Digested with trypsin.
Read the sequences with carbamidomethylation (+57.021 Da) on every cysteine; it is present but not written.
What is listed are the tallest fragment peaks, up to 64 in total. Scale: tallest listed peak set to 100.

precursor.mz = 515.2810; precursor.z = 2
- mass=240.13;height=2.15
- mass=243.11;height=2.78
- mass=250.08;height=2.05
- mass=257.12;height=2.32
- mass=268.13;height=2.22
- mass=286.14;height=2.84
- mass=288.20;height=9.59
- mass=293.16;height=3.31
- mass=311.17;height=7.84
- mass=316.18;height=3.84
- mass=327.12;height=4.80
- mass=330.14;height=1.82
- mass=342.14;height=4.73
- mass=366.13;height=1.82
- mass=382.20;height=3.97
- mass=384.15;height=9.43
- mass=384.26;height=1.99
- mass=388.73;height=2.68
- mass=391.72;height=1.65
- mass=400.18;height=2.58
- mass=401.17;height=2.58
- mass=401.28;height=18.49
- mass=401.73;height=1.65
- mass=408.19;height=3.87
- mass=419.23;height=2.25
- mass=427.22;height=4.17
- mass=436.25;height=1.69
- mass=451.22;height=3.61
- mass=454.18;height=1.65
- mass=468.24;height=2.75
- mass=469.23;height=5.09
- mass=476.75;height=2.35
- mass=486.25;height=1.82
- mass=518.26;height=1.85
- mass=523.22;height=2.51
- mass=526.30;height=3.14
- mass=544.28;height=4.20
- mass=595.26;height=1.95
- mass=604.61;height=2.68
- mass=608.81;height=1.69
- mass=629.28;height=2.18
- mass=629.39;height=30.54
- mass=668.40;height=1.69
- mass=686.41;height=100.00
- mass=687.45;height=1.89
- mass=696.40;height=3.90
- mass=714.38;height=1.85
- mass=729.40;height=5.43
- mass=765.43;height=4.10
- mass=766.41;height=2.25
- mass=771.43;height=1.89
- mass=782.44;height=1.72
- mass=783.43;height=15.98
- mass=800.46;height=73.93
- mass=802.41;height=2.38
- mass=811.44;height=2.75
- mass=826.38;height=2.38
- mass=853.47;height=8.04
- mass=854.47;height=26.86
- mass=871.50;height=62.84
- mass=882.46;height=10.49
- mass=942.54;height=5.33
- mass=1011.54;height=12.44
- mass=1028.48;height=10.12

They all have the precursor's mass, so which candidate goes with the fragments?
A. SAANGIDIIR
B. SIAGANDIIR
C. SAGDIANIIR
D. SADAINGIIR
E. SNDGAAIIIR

A fits best. Matched b and y ions by option: 10 for A, 4 for B, 6 for C, 6 for D and 4 for E.

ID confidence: confident, 99%
Labelled peaks:
m/z 243.11: int ANG
m/z 257.12: int AAN
m/z 288.20: y2
m/z 327.12: b4-NH3
m/z 384.15: b5-NH3
m/z 384.26: y3-NH3
m/z 391.72: y7-H2O++
m/z 400.18: int NGID
m/z 401.17: b5
m/z 401.28: y3
m/z 436.25: y8++
m/z 629.28: b7
m/z 629.39: y5
m/z 668.40: y6-H2O
m/z 686.41: y6
m/z 782.44: y7-H2O
m/z 783.43: y7-NH3
m/z 800.46: y7
m/z 853.47: y8-H2O
m/z 854.47: y8-NH3
m/z 871.50: y8
m/z 942.54: y9